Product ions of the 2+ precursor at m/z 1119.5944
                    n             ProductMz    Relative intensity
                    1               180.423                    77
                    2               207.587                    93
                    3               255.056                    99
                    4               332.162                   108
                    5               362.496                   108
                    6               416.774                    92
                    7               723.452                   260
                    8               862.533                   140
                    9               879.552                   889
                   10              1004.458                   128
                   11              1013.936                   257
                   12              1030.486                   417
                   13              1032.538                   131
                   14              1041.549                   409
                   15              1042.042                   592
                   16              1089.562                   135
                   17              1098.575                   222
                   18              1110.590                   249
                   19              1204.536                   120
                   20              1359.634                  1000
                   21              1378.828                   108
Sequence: MIMATNRPDTLDPALLRPGR (60%)
Observed mass: 2237.174 Da
Peaks accounted for: 862.533 is y8-NH3, 879.552 is y8, 1030.486 is b9, 1032.538 is b19++, 1110.590 is p-H2O++, 1359.634 is b12

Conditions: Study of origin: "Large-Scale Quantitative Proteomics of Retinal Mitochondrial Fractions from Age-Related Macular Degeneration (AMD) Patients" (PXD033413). The biological material was derived from Homo sapiens. Digestion was done with trypsin. These spectra were measured on Orbitrap Fusion Lumos.